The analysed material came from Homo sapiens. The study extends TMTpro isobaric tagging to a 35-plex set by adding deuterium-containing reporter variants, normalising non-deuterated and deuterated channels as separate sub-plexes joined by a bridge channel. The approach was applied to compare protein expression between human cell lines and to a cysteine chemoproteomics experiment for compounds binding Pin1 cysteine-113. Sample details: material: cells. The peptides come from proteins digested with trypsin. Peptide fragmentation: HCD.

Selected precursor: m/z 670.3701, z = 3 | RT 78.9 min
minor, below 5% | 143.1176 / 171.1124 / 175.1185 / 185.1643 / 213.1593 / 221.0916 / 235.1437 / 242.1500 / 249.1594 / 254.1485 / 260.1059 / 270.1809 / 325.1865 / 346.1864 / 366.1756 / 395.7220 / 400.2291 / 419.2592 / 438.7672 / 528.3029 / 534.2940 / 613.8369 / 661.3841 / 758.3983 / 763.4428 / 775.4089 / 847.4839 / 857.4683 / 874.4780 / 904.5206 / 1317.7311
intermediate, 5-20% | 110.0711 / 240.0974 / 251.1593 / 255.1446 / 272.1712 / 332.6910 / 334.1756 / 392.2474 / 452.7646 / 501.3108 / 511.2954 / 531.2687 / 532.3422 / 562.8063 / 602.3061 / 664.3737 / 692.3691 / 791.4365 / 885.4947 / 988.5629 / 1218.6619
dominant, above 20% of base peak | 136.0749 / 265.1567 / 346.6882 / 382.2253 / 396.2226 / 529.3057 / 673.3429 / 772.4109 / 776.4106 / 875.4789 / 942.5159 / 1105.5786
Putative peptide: (tmtpro)-SHYVLYGLVAAMQPR (confidence 99%)
PTMs: a TMTpro tag on the N-terminus
Error: -0.2 ppm
Bond coverage: 14 of 14
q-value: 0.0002
Source protein: 26S proteasome non-ATPase regulatory subunit 2 (PSMD2, Q13200)
Residues whose order the peaks leave open: none
Peaks accounted for: 136.07 (imm Y), 346.69 (b3++), 529.31 (b2), 396.22 (b4++), 942.52 (y9), 265.16 (b2++), 673.34 (y6), 1105.58 (y10), 772.41 (y7), 692.37 (b3), 452.76 (b5++), 1218.66 (y11), 602.31 (y5), 255.14 (y2-NH3), 791.44 (b4), 562.81 (b7++), 885.49 (y8), 392.25 (b1), 272.17 (y2), 110.07 (imm H), 531.27 (y4), 501.31 (a2), 334.18 (int LYG), 511.30 (b2-H2O), 904.52 (b5), 1317.73 (y12), 175.12 (y1), 185.16 (int VL-CO), 534.29 (b6++), 400.23 (y3), 143.12 (int GL-CO), 260.11 (int MQ), 242.15 (int VAA), 763.44 (a4), 221.09 (int YG), 213.16 (int VL), 270.18 (int GLV), 171.11 (int GL)